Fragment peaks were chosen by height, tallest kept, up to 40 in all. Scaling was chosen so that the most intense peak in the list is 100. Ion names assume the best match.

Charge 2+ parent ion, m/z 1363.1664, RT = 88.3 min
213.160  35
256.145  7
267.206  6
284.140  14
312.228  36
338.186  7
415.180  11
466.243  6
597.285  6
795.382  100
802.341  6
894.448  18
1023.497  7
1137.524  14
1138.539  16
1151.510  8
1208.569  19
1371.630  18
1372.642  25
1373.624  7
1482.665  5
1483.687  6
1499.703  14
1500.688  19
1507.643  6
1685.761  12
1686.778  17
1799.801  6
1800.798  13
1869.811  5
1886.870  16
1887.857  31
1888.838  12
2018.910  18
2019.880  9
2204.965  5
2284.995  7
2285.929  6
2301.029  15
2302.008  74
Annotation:
mz,ion
795.38,y6
312.23,b3
213.16,b2
1887.86,y15 M+1
1372.64,y11 M+1
1208.57,y10
1371.63,y11
894.45,y7
1686.78,y13 M+1
1886.87,y15
2301.03,y18
1137.52,y9
1499.70,y12
284.14,int. PW
1800.80,y14 M+1
1685.76,y13
415.18,int. PWM
256.15,int. PW-CO
338.19,y2
1023.50,y8
1799.80,y14
597.29,y4
466.24,y3
1482.67,y12-NH3
1869.81,y15-NH3
Best hit: IVVLPWMSNWQYANEVPTMQYR [high, 99%]
Elemental formula: C126H185N31O33S2 | Mass error: -0.4 ppm | Matched intensity: 69% | Bond coverage: 16 of 21 | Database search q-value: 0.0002 | Residues whose order the peaks leave open: I1-V2, P5-M7, P17-T18, Y21-R22

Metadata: Sampled organism(s): Segatella baroniae B14. Experimental condition: strain: B14; material: cells; medium: M2-B. Protease used: trypsin. The instrument was Q Exactive HF, and the fragmentation method was HCD.